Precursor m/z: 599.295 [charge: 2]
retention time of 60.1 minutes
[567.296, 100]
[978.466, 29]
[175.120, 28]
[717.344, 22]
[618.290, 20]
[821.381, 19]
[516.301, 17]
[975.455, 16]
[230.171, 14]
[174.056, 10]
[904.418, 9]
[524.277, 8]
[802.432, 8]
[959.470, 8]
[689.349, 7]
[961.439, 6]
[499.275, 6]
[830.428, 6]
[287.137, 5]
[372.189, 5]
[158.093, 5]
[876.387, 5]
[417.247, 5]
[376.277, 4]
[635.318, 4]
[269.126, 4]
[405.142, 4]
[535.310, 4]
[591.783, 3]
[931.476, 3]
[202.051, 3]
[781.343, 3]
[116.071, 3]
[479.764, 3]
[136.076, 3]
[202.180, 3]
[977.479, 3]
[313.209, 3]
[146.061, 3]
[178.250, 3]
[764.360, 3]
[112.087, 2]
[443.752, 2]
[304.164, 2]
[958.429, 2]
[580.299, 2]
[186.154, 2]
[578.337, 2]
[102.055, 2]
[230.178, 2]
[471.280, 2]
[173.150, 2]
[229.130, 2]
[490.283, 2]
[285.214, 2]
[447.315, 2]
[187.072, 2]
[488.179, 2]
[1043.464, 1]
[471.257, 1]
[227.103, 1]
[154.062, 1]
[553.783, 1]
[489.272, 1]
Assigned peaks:
imm. E 102.055
imm. R-17 112.087
y(1)-17 158.093
y(1) 175.120
cleaved tag 230.171
y(2)-17 287.137
y(2) 304.164
int(GEW[Dioxidation]) 405.142
y(3) 417.247
b(3)-64 499.275
precursor-64^2+ 567.296
y(4)-17 618.290
y(4) 635.318
b(4)-64 717.344
y(5) 764.360
b(4) 781.343
y(6) 821.381
b(5)-64 830.428
b(6)-64 959.470
Match: [TMT6plex]-M[Oxidation]GEW[Dioxidation]IER
Chance of being right: 90%
Competing matches: none in contention
Modified residues: a TMT 6/10/11-plex tag on the N-terminus, oxidation on M1 and dioxidation on W4; Elemental formula: C48[13C]4H81N12[15N]O17S; Bond coverage: 6 of 6; Protein match: Sulfite reductase, dissimilatory-type beta subunit (Dhaf_0253, B8G0Q2); Observed mass: 1196.575 Da; Order taken from the database: none

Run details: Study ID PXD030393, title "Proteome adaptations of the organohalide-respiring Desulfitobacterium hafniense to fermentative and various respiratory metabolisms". The origin of the sample is Desulfitobacterium hafniense DCB-2. Peptides were produced with trypsin as the protease. Acquired on Orbitrap Fusion Lumos with HCD.